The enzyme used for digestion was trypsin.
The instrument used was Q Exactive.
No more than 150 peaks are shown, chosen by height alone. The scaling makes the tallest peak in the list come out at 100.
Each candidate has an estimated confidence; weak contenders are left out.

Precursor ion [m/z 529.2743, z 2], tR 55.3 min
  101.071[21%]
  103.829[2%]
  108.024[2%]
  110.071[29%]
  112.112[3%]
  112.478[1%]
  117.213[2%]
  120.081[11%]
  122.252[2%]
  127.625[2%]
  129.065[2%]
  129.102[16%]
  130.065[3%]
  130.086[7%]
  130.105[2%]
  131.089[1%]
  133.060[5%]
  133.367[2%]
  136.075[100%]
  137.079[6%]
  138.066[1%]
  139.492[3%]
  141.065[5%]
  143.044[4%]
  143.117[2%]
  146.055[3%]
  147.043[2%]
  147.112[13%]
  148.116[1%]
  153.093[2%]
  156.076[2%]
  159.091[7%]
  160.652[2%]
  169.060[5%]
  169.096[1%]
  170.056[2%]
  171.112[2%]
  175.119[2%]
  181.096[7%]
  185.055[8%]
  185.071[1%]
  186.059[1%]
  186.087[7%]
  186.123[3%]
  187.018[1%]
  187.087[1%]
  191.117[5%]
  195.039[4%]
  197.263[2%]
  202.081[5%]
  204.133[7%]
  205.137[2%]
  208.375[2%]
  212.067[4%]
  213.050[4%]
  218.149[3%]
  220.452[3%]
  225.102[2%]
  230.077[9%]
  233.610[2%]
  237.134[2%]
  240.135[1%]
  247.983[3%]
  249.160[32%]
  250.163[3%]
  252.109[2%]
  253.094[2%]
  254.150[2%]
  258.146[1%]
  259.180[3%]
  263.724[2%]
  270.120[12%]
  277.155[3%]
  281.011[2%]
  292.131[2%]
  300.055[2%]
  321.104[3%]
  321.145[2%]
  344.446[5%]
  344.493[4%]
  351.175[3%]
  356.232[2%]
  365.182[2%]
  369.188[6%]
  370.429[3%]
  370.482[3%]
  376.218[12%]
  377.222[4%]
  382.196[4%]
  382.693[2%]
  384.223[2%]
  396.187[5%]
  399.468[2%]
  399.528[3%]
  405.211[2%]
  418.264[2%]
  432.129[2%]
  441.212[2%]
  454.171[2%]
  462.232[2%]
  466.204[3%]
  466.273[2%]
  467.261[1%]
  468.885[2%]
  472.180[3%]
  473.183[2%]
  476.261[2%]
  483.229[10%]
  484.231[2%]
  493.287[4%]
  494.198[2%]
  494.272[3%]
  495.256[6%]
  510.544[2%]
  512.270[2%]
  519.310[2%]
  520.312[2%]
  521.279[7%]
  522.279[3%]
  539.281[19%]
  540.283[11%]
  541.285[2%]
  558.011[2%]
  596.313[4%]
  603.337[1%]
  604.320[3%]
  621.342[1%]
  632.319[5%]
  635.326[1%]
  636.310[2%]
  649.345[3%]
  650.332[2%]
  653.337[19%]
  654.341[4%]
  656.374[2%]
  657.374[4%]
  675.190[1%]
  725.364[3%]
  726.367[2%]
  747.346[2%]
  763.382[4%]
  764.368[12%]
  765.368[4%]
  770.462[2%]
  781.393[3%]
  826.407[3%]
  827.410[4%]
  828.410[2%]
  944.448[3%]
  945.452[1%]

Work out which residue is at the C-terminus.
It is asparagine (N).

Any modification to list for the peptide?
None.

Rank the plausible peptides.
LYQGINVHN - confident, 99%

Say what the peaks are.
Imm-Q	101.071
Imm-H	110.071
y(1)	133.060
Imm-Y	136.075
Imm-Y M+1	137.079
internal GI-28	143.117
internal GI	171.112
internal QG	186.087
y(4)-17^2+	233.610
internal VH	237.134
a(2)	249.160
a(2) M+1	250.163
y(2)-18	252.109
y(2)-17	253.094
y(2)	270.120
b(2)	277.155
internal YQ	292.131
y(3)-18	351.175
y(3)	369.188
y(7)-17^2+	382.693
internal GINV	384.223
b(3)	405.211
b(4)	462.232
y(4)-17	466.204
y(4)	483.229
y(4) M+1	484.231
y(5)	596.313
y(6)-17	636.310
y(6)	653.337
y(6) M+1	654.341
y(7)-17	764.368
y(7)-17 M+1	765.368
y(7)	781.393
y(8)	944.448
y(8) M+1	945.452

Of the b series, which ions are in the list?
b2, b3 and b4.

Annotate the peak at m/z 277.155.
The identity of the m/z 277.155 peak is b(2): the first 2 residues (LY), charge 1+.

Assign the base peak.
It is Imm-Y at m/z 136.075: the immonium ion of tyrosine.